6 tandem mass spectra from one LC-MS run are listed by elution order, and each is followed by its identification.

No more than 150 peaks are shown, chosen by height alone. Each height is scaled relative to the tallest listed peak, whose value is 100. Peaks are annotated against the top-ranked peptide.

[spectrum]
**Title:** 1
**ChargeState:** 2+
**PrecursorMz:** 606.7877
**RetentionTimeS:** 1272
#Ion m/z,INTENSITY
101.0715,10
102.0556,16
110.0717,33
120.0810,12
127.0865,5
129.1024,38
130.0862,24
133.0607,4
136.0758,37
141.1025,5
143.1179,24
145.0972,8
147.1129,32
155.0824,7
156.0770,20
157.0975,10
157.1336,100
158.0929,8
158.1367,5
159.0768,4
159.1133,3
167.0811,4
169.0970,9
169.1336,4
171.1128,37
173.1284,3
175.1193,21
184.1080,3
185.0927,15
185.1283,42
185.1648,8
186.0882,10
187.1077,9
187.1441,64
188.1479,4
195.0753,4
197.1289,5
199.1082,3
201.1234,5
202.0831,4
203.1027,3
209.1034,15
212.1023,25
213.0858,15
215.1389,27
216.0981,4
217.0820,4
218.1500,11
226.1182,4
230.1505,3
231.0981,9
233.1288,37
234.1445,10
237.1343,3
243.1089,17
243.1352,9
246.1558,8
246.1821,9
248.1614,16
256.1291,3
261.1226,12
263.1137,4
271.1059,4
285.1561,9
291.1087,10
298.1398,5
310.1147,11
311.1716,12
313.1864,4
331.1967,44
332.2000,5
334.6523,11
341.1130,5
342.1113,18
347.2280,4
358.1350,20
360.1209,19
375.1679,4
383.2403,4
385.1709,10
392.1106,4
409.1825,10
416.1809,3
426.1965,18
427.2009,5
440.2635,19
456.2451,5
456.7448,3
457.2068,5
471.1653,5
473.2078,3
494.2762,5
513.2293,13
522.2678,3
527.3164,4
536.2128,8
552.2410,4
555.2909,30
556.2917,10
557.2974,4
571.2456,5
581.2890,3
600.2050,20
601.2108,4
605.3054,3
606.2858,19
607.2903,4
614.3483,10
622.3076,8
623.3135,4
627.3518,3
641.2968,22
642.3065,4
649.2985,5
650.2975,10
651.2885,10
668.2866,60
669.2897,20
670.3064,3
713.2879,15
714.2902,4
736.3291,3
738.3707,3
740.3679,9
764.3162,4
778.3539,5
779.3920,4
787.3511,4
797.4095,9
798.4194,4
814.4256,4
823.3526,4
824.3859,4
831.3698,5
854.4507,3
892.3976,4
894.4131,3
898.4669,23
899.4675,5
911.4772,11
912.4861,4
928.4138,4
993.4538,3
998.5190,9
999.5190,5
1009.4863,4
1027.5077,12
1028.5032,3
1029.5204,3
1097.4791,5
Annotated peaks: 156.0770: y1 +H; 243.1089: y2 +S; 358.1350: y3 +D; 457.2068: y4 +V; 571.2456: y5 +N; 334.6523: y6++ +P; 831.3698: y7 +Y; 416.1809: y7++; 928.4138: y8 +P; 171.1128: b2 +VA; 285.1561: b3 +N; 650.2975: y6-H2O; 143.1179: a2; 311.1716: PNV internal; 375.1679: NPY internal; 426.1965: PNVD internal; 513.2293: PNVDS internal; 110.0717: Imm-H; 136.0758: Imm-Y; 427.2009: PNVD internal iso1
Sequence: VANPYPNVDSH
Estimated confidence: very high
Runners-up: none close
Explained intensity: 17%
Order not fixed by the main ion series: V1-A2

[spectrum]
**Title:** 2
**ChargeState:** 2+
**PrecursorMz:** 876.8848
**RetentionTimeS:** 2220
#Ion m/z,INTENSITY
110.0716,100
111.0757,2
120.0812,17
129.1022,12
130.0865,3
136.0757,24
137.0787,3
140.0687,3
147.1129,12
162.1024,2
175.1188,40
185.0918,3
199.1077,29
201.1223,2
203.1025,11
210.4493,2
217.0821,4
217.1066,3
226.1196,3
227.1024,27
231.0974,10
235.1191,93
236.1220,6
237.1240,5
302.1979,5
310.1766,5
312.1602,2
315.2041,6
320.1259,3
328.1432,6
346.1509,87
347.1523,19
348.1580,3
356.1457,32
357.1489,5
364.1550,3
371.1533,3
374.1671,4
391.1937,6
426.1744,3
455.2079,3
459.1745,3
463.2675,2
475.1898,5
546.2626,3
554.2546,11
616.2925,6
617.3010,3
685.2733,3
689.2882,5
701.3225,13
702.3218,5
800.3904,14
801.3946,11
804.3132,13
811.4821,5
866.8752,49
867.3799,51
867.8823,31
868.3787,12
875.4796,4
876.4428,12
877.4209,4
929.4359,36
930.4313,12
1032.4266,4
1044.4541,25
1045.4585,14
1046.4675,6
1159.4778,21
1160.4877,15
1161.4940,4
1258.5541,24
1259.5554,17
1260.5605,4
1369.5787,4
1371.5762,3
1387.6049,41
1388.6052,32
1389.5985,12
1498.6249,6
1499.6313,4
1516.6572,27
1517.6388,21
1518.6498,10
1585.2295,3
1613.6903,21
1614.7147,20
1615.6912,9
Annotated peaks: 175.1188: y1 +R; 391.1937: y3 +SE; 554.2546: y4 +Y; 701.3225: y5 +F; 800.3904: y6 +V; 929.4359: y7 +E; 1044.4541: y8 +D; 1159.4778: y9 +D; 1258.5541: y10 +V; 1387.6049: y11 +E; 1516.6572: y12 +E; 1613.6903: y13 +P; 235.1191: b2 +HP; 364.1550: b3 +E; 374.1671: y3-NH3; 1369.5787: y11-H2O; 1498.6249: y12-H2O; 217.1066: b2-H2O; 346.1509: b3-H2O; 475.1898: b4-H2O; 689.2882: b6-H2O; 804.3132: b7-H2O; 1032.4266: b9-H2O; 866.8752: precursor-H2O++; 199.1077: PE-CO internal; 217.0821: SE internal; 227.1024: PE internal; 356.1457: PEE internal; 110.0716: Imm-H; 120.0812: Imm-F; 136.0757: Imm-Y; 111.0757: Imm-H iso1; 137.0787: Imm-Y iso1; 236.1220: b2 iso1; 347.1523: b3-H2O iso1; 348.1580: b3-H2O iso2; 357.1489: PEE internal iso1; 702.3218: y5 iso1; 801.3946: y6 iso1; 867.3799: precursor-H2O++ iso1; 867.8823: precursor-H2O++ iso2; 868.3787: precursor-H2O++ iso3; 930.4313: y7 iso1; 1045.4585: y8 iso1; 1046.4675: y8 iso2; 1160.4877: y9 iso1; 1161.4940: y9 iso2; 1259.5554: y10 iso1; 1260.5605: y10 iso2; 1388.6052: y11 iso1; 1389.5985: y11 iso2; 1499.6313: y12-H2O iso1
Sequence: HPEEVDDEVFYSER at M+2
Estimated confidence: very high
Runners-up: none close
Explained intensity: 83%
Order not fixed by the main ion series: S12-E13

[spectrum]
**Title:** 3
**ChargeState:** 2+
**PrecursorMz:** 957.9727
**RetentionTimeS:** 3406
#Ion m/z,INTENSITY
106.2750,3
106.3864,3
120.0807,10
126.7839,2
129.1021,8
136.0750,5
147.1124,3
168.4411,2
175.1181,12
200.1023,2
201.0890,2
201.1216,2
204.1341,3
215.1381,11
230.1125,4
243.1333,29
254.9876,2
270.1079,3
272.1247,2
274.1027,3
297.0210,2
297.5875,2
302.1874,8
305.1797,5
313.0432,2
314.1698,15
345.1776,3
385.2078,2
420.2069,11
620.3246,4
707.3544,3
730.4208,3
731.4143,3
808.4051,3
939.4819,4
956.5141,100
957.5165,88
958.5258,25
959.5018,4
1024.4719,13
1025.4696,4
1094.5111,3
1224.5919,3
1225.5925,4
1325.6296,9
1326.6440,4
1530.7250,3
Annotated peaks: 147.1124: y1 +K; 204.1341: y2 +G; 305.1797: y3 +T; 420.2069: y4 +D; 620.3246: y6 +TV; 707.3544: y7 +S; 808.4051: y8 +T; 1024.4719: y10 +SE; 1224.5919: y12 +SL; 1325.6296: y13 +T; 243.1333: b2 +LE; 314.1698: b3 +A; 385.2078: b4 +A; 129.1021: y1-H2O; 215.1381: a2; 200.1023: AAG internal; 201.1216: SL internal; 272.1247: EAA internal; 274.1027: DTG internal; 120.0807: Imm-F; 1025.4696: y10 iso1; 1225.5925: y12 iso1; 1326.6440: y13 iso1
Sequence: LEAAGFTSLSETSTVDTGK at M+1
Estimated confidence: very high
Runners-up: none close
Explained intensity: 35%
Order not fixed by the main ion series: L1-E2, G5-F6, S8-L9, S10-E11, T14-V15

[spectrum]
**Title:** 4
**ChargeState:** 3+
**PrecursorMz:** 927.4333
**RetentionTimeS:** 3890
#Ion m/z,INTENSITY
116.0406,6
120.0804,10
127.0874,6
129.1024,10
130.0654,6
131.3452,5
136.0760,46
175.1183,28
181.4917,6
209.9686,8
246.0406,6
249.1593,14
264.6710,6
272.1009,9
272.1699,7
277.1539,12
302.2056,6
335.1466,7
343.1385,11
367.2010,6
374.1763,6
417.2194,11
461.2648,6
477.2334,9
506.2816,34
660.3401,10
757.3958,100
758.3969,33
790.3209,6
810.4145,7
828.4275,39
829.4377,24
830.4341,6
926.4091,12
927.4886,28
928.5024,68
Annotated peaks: 175.1183: y1 +R; 417.2194: y4 +GGQ; 660.3401: y7 +SGV; 757.3958: y8 +P; 828.4275: y9 +A; 277.1539: b2 +IY; 477.2334: b4 +AE; 810.4145: y9-H2O; 249.1593: a2; 136.0760: Imm-Y; 758.3969: y8 iso1; 829.4377: y9 iso1; 830.4341: y9 iso2
Sequence: IYAELTGYAANSDGYDM[+15.9949]VAPSGVGGQR at M+2
Estimated confidence: high
Runners-up: none close
Explained intensity: 55%
Order not fixed by the main ion series: I1-Y2, A3-E4, L5-V18, S21-V23, G24-Q26

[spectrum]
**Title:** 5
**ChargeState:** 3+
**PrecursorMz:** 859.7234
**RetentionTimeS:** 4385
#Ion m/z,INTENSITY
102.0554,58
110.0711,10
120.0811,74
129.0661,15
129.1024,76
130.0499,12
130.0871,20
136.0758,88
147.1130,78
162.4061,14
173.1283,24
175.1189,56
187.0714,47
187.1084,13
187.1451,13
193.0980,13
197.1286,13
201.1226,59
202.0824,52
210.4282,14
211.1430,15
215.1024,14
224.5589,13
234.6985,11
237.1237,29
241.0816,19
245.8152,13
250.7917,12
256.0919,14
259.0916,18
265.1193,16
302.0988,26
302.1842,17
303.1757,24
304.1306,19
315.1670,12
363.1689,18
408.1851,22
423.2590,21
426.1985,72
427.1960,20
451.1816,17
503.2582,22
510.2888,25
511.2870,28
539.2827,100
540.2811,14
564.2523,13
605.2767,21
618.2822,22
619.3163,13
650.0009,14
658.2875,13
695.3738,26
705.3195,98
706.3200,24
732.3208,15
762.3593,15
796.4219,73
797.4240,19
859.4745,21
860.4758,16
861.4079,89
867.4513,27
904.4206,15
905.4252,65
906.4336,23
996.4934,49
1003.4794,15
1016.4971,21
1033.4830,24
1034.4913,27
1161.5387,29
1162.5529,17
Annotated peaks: 147.1130: y1 +K; 423.2590: y3 +YI; 510.2888: y4 +S; 695.3738: y6 +NA; 796.4219: y7 +T; 867.4513: y8 +A; 996.4934: y9 +E; 215.1024: b2 +VD; 129.1024: y1-H2O; 130.0871: y1-NH3; 705.3195: y13-NH3++; 904.4206: b9-H2O; 1003.4794: b10-H2O; 187.1084: a2; 302.0988: DGE internal; 102.0554: Imm-E; 136.0758: Imm-Y; 797.4240: y7 iso1; 905.4252: b9-H2O iso1; 906.4336: b9-H2O iso2
Sequence: VDGESLGYTVEEDGEEATNASYIK at M+1
Estimated confidence: high
Runners-up: none close
Explained intensity: 38%
Order not fixed by the main ion series: V1-D2, G3-E15, N19-A20, Y22-I23

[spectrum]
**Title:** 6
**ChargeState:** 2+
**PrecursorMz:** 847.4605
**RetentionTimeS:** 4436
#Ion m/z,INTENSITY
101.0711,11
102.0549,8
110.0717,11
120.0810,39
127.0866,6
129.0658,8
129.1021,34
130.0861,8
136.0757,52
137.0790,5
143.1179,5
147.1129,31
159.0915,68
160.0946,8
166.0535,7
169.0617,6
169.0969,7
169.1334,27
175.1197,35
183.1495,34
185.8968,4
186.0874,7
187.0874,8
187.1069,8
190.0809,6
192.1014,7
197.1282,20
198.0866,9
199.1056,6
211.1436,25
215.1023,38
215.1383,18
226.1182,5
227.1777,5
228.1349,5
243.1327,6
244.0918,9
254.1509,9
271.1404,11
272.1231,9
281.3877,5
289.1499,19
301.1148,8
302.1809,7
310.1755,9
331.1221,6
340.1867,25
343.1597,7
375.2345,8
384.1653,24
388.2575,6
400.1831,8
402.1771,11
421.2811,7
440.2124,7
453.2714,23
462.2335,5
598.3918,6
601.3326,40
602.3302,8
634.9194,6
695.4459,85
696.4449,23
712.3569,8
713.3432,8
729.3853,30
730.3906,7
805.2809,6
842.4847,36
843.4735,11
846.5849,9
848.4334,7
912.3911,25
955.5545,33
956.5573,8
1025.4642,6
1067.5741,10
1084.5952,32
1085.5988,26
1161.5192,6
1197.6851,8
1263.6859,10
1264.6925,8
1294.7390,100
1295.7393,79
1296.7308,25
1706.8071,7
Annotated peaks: 175.1197: y1 +R; 375.2345: y3 +SL; 601.3326: y5 +PE; 729.3853: y6 +Q; 842.4847: y7 +I; 955.5545: y8 +L; 1084.5952: y9 +E; 1197.6851: y10 +I; 1294.7390: y11 +P; 215.1023: b2 +VN[+0.9840]; 272.1231: b3 +G; 400.1831: b4 +Q; 712.3569: y6-NH3; 1067.5741: y9-NH3; 187.1069: a2; 301.1148: N[+0.9840]GQ internal; 340.1867: PIE internal; 453.2714: PIEL internal; 101.0711: Imm-Q; 102.0549: Imm-E; 602.3302: y5 iso1; 730.3906: y6 iso1; 956.5573: y8 iso1; 1085.5988: y9 iso1; 1295.7393: y11 iso1
Sequence: VN[+0.9840]GQPIELIQPESLR
Estimated confidence: very high
Runners-up: none close
Explained intensity: 41%
Order not fixed by the main ion series: V1-N2, P11-E12, S13-L14

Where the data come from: The sample analysed here came from Phaeodactylum tricornutum. 20 µg protein stacked in NuPAGE gel, in-gel trypsin digestion, tip-based strong cation exchange into 4 fractions, C18 desalting; nanoLC (Reprosil C18, 140 min gradient) on Q Exactive HF, data-dependent MS/MS. Sample conditions: strain: Pt1 CCMP2561; material: cells; time: 7 days. Protease: trypsin. Acquisition details: instrument Q Exactive HF, fragmentation HCD.